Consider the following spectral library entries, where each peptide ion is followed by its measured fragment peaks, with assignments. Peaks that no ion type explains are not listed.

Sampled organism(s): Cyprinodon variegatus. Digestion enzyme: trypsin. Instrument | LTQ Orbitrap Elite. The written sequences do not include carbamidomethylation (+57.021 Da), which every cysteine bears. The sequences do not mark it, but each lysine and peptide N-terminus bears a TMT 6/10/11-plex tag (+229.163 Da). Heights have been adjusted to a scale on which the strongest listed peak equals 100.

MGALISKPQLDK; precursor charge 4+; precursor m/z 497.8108
489.269: 100.0 b3
230.170: 97.9 tag ion
602.353: 63.5 b4
829.497: 41.2 y5
1131.733: 39.1 a7
1159.727: 38.5 b7
376.276: 37.8 y1
491.303: 31.0 y2
418.232: 30.5 b2
604.386: 30.0 y3
1273.789: 28.9 y7
461.274: 26.3 a3
574.359: 24.4 a4
226.119: 19.6 int. PQ
715.421: 17.9 y4-NH3
361.211: 9.1 b1
406.738: 7.5 y5-NH3++
802.466: 6.8 b6
732.438: 6.0 y4
Estimated confidence: 0.99

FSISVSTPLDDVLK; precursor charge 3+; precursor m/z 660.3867
664.386: 100.0 b4
489.360: 73.6 y2
376.276: 51.8 y1
464.271: 45.2 b2
577.354: 44.3 b3
818.482: 38.9 y5
230.170: 38.7 tag ion
832.477: 36.2 b6-H2O
850.486: 30.7 b6
763.454: 30.6 b5
646.376: 30.1 b4-H2O
441.198: 26.6 int. PLDD
703.456: 23.6 y4
588.428: 20.0 y3
377.239: 18.7 b1
326.171: 17.5 int. PLD
933.523: 17.3 b7-H2O
931.565: 14.8 y6
Estimated confidence: 0.99

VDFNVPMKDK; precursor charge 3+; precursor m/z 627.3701
230.170: 100.0 tag ion
1076.653: 51.9 y5
705.377: 49.1 b4
444.266: 31.9 b2
376.275: 26.8 y1
1880.085: 23.6 precursor
804.446: 19.5 b5
776.450: 17.4 a5
591.334: 15.6 b3
301.244: 13.5 a1
677.381: 13.4 a4
329.239: 11.5 b1
491.303: 8.4 y2
563.338: 8.3 a3
701.388: 7.9 int. PMKD
120.081: 7.5 imm F
377.145: 6.7 int. DFN
Estimated confidence: 0.99

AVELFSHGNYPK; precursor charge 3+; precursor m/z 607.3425
110.071: 100.0 imm H
473.329: 87.2 y2
529.318: 80.8 b3
642.402: 71.8 b4
230.170: 44.4 tag ion
876.504: 41.7 b6
789.470: 36.5 b5
120.081: 32.4 imm F
376.276: 24.5 y1
807.456: 23.5 y5
400.276: 22.1 b2
858.492: 21.3 b6-H2O
301.207: 14.9 b1
761.474: 14.3 a5
636.393: 13.5 y3
848.507: 12.5 a6
1070.580: 11.1 b8
614.408: 11.0 a4
225.098: 10.7 int. SH
501.323: 9.9 a3
195.088: 9.1 int. HG
136.076: 8.9 imm Y
197.104: 8.4 int. SH-CO
750.431: 8.4 y4
1156.631: 7.9 a9
309.131: 5.6 int. HGN
372.281: 5.0 a2
1184.626: 5.0 b9
273.213: 4.9 a1
Estimated confidence: 0.99

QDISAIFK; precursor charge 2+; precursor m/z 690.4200
230.170: 100.0 tag ion
473.256: 76.5 b2
744.408: 39.7 b5
1379.827: 33.7 precursor
376.275: 27.0 y1
523.344: 27.0 y2
673.373: 22.2 b4
358.229: 13.7 b1
716.417: 12.6 a5
330.233: 12.4 a1
586.343: 11.5 b3
857.488: 11.3 b6
794.499: 10.5 y5
907.576: 7.8 y6
707.466: 7.2 y4
636.427: 7.1 y3
726.395: 6.4 b5-H2O
120.081: 6.1 imm F
Estimated confidence: 0.99